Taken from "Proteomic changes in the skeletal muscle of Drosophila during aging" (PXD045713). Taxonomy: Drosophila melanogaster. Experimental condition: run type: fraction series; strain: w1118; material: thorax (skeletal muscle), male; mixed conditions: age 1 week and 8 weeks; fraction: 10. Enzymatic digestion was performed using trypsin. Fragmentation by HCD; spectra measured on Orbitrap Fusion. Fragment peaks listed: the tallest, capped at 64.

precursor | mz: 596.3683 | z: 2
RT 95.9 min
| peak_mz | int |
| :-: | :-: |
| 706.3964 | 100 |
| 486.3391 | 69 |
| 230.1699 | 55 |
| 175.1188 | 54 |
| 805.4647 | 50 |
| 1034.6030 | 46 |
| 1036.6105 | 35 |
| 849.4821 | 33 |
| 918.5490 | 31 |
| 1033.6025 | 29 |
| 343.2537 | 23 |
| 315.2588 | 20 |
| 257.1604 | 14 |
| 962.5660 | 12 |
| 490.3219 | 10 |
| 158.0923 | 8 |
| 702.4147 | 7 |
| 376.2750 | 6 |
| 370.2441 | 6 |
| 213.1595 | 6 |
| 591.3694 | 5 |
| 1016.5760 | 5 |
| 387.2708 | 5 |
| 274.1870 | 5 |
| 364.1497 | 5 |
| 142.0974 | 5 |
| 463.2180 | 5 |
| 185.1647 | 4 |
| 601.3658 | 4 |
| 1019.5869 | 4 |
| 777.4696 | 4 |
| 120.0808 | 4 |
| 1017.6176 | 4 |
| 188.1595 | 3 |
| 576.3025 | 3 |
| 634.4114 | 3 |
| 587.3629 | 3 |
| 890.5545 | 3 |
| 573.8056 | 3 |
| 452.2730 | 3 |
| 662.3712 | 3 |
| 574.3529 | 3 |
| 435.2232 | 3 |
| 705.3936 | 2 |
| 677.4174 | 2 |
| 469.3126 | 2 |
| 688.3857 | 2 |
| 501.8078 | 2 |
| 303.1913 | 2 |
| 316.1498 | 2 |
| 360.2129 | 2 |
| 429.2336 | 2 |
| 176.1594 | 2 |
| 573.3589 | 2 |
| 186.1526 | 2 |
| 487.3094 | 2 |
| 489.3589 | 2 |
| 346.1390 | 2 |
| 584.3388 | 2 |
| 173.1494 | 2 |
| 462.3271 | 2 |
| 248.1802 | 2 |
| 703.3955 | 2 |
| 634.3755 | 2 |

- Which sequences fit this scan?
  (tmt)-IFTDVLVR (confident)

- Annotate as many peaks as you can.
  120.08 (F immonium) | 158.09 (y1-17) | 175.12 (y1) | 185.16 (int VL-28) | 213.16 (int VL) | 230.17 (intact tag) | 257.16 (y2-17) | 274.19 (y2) | 315.26 (a1) | 316.15 (int TDV) | 343.25 (b1) | 346.14 (int FTD-18) | 364.15 (int FTD) | 370.24 (y3-17) | 387.27 (y3) | 429.23 (int TDVL) | 462.33 (a2) | 463.22 (int FTDV) | 469.31 (y4-17) | 486.34 (y4) | 490.32 (b2) | 573.36 (b3-18) | 584.34 (y5-17) | 587.36 (p-18^2) | 591.37 (b3) | 601.37 (y5) | 688.39 (b4-18) | 702.41 (y6) | 706.40 (b4) | 777.47 (a5) | 805.46 (b5) | 849.48 (y7) | 890.55 (a6) | 918.55 (b6) | 1017.62 (b7)

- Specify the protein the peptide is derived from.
  Exocyst complex component 2 (Sec5, Q9VQQ9), residues 250 to 257.